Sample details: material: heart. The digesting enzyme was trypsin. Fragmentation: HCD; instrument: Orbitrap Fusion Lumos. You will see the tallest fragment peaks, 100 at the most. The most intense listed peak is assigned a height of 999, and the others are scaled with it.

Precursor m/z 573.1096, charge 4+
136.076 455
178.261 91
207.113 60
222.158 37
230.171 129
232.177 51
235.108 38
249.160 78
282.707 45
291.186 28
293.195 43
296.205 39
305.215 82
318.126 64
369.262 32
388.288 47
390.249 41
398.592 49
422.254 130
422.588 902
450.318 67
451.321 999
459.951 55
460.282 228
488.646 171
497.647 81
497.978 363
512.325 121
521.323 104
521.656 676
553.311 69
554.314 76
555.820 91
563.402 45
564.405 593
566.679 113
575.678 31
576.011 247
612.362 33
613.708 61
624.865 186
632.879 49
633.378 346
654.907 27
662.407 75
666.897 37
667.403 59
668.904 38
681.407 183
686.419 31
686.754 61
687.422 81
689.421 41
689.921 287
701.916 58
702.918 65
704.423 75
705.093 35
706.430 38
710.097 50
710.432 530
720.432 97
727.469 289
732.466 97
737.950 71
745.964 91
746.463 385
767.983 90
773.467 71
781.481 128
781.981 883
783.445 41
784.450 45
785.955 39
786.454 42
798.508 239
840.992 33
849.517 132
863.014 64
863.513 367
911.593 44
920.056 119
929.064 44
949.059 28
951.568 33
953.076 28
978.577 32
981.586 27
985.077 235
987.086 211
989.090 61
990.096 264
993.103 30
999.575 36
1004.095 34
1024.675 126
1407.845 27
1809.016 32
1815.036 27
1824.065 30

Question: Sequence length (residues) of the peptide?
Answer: Residues: 12.

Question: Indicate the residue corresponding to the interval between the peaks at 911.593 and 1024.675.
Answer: The gap comes to 113.082. The residue that fits is leucine or isoleucine (L/I), residue mass 113.084.

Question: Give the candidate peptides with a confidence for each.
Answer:
* (tmtpro)-K(tmtpro)GERADLIAYLK(tmtpro), 99%

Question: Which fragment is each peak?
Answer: 136.076: imm Y, 207.113: internal AY-CO, 235.108: internal AY, 282.707: y2^2, 305.215: tag ion, 369.262: b1^2, 422.588: b6^3, 451.321: y1, 460.282: b7^3, 497.978: b8^3, 521.656: b9^3, 564.405: y2, 576.011: b10^3, 613.708: b11^3, 624.865: b6-NH3^2, 633.378: b6^2, 681.407: b7-NH3^2, 689.921: b7^2, 727.469: y3, 737.950: b8-NH3^2, 746.463: b8^2, 773.467: b9-NH3^2, 781.481: y4-NH3, 781.981: b9^2, 798.508: y4, 863.513: b10^2, 911.593: y5, 920.056: b11^2, 1024.675: y6

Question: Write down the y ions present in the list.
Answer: y1, y2, y3, y4, y5 and y6.

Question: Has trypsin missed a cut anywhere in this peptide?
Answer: The peptide has 2, after K1 and R4.

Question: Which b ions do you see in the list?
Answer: b1, b6, b7, b8, b9, b10 and b11.

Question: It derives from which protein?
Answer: Cytochrome c, somatic (Cycs, P62897), residues 89 to 100.